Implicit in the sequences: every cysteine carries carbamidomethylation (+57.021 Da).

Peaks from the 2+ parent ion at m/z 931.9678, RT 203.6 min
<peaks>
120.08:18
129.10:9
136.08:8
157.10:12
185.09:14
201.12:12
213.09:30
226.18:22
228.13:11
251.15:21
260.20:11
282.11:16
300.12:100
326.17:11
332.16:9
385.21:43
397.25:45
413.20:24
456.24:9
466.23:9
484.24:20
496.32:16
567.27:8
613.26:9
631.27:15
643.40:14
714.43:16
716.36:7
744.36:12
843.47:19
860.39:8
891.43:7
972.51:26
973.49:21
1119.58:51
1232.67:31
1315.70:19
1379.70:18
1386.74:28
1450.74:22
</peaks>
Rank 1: SPDIAM[Oxidation]LFEEAFVHLK
Certainty: high
Could also be: none close
Modifications: oxidation on M6; Formula: C86H131N19O25S; Bonds covered: 13 of 15; Protein: U3 small nucleolar RNA-associated protein 6 homolog (UTP6, Q9NYH9); Protein's organism: Homo sapiens; Stretches of unproven order: S1-P2, L15-K16
Fragment annotation: immonium F at 120.08, y1-H2O at 129.10, a2 at 157.10, b2 at 185.09, internal PD at 213.09, internal HL at 251.15, y2 at 260.20, b3-H2O at 282.11, b3 at 300.12, internal PDI at 326.17, internal IAM[Oxidation] at 332.16, a4 at 385.21, y3 at 397.25, b4 at 413.20, a5 at 456.24, b5-H2O at 466.23, b5 at 484.24, y4 at 496.32, b6-CH4SO at 567.27, b6-H2O at 613.26, b6 at 631.27, y5 at 643.40, y6 at 714.43, a7 at 716.36, b7 at 744.36, y7 at 843.47, b8 at 891.43, y8 at 972.51, y9 at 1119.58, y10 at 1232.67, y11-CH4SO at 1315.70, y11 at 1379.70, y12-CH4SO at 1386.74, y12 at 1450.74

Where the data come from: Organism of origin: Homo sapiens. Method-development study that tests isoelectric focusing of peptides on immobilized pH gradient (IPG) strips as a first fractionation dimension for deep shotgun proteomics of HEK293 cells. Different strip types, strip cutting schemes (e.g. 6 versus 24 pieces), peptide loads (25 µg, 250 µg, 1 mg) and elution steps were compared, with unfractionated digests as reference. Experimental condition: run type: fraction series; strain: HEK293; material: cells; dose: 250 µg peptide; fraction: 03. enzyme=trypsin. Method used for fragmentation: HCD.